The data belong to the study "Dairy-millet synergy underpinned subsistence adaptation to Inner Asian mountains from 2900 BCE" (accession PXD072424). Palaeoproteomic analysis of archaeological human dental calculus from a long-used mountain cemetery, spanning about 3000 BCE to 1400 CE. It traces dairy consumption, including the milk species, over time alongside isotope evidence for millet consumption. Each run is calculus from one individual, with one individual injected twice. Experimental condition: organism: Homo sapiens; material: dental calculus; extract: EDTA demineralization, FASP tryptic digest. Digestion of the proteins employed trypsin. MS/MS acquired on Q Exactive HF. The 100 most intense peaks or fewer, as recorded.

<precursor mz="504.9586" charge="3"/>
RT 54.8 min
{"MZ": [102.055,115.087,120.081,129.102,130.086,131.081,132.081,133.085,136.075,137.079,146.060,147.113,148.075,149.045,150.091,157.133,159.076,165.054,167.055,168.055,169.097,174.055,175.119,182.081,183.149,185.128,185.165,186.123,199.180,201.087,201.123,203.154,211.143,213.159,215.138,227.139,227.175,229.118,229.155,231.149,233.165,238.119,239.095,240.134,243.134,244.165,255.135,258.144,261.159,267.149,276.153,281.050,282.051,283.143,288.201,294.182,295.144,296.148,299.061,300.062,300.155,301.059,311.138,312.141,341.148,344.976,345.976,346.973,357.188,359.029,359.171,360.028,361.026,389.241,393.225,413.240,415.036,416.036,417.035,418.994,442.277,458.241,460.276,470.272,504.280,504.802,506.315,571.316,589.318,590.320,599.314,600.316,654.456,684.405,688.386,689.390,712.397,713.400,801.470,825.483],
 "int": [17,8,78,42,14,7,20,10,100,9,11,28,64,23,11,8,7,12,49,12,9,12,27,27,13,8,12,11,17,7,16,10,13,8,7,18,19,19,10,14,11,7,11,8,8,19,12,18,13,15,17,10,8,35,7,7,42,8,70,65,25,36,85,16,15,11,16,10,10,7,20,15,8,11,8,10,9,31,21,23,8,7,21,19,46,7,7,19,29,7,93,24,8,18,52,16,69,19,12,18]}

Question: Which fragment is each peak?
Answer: 147.113 = y_1 +K; 276.153 = y_2 +E; 389.241 = y_3 +I; 460.276 = y_4 +A; 589.318 = y_5 +E; 688.386 = y_6 +V; 801.470 = y_7 +I; 357.188 = b_3 +REA; 470.272 = b_4 +L; 599.314 = b_5 +E; 712.397 = b_6 +L; 825.483 = b_7 +I; 413.240 = b_7(2+); 129.102 = y_1-18; 130.086 = y_1-17; 258.144 = y_2-18; 442.277 = a_4; 571.316 = a_5; 684.405 = a_6; 300.155 = internal-VEA; 102.055 = immonium E; 590.320 = y_5 iso1; 600.316 = b_5 iso1; 689.390 = y_6 iso1; 713.400 = b_6 iso1

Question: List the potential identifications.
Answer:
1. REALELIVEAIEK	near certain, 99%

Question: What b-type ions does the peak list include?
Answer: b3, b4, b5, b6 and b7.